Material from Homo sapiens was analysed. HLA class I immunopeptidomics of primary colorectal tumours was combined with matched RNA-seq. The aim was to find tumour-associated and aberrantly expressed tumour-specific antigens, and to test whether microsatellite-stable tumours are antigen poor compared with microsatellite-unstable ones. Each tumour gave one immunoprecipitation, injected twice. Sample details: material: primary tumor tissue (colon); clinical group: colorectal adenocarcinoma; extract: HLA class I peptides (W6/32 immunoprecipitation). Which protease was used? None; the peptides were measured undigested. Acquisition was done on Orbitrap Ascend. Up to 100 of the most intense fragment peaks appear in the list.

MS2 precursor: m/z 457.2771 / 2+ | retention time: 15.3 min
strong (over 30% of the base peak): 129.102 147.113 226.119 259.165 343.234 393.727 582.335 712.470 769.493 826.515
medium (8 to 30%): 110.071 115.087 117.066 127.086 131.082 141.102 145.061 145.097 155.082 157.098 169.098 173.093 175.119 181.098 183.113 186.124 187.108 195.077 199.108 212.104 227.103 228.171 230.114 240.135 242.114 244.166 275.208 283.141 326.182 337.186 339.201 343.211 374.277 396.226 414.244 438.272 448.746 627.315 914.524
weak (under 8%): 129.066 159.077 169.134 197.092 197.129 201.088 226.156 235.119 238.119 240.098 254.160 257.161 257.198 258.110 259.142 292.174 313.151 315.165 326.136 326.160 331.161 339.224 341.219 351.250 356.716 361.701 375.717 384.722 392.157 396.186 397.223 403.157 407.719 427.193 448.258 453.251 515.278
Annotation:
147.113	y1 +K
275.208	y2 +K
374.277	y3 +V
712.470	y6 +PQI
769.493	y7 +G
826.515	y8 +G
145.061	b2 +SG
427.193	b5 +GPQ
129.102	y1-H2O
257.198	y2-H2O
117.066	a2
What it could be:
1. SGGPQIVKK 0.99
PTMs: none; Chemical formula: C40H72N12O12; Calculated monoisotopic mass: 912.5393 Da; Mass error: +0.4 ppm; Share of listed intensity explained: 27%; Cleavages seen: 7 of 8; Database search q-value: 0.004; Precursor neutral mass: 912.540 Da; Order not shown by the fragments: P4-Q5
Apparently also in the isolation window: ATASPAAPAR/2 at m/z 456.75, with b2 173.093, y1 175.119, b4 331.161, y3 343.211, y4 414.244, y6 582.335